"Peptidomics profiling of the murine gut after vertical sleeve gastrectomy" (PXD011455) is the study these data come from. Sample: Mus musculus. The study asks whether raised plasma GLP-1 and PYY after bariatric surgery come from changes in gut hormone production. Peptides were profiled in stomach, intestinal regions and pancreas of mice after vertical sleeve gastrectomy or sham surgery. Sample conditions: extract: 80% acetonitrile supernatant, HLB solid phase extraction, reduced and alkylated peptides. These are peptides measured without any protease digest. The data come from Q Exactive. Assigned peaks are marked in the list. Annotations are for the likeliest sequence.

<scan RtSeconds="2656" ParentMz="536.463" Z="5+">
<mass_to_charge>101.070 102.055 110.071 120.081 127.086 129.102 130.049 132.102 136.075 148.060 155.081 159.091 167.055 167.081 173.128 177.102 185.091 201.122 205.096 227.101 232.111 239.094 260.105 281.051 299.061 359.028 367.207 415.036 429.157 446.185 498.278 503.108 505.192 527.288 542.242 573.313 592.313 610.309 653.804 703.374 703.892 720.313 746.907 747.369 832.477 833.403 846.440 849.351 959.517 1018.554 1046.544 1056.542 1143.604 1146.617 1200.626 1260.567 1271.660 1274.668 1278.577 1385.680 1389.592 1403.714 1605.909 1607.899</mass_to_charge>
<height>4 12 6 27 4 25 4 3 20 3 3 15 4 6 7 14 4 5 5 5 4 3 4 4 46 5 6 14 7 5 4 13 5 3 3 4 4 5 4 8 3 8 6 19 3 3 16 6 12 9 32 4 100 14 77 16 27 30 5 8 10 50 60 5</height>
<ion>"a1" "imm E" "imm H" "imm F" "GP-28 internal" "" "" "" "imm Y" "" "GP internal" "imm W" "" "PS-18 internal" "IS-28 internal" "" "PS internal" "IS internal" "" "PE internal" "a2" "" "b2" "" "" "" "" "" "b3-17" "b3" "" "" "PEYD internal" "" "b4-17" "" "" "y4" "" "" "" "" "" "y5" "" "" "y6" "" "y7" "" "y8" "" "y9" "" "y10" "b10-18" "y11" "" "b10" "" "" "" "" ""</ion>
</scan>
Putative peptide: QMWISKPEYDEAGPSIVHRKC[+57.0215]F
P(correct): 0.99
Mods: carbamidomethylation on C21; Formula: C120H180N32O34S2; Theoretical neutral mass: 2677.2781 Da; Matched intensity: 54%; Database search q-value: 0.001; Protein's organism: Mus musculus; Stretches of unproven order: Q1-M2, I4-D10, R19-F22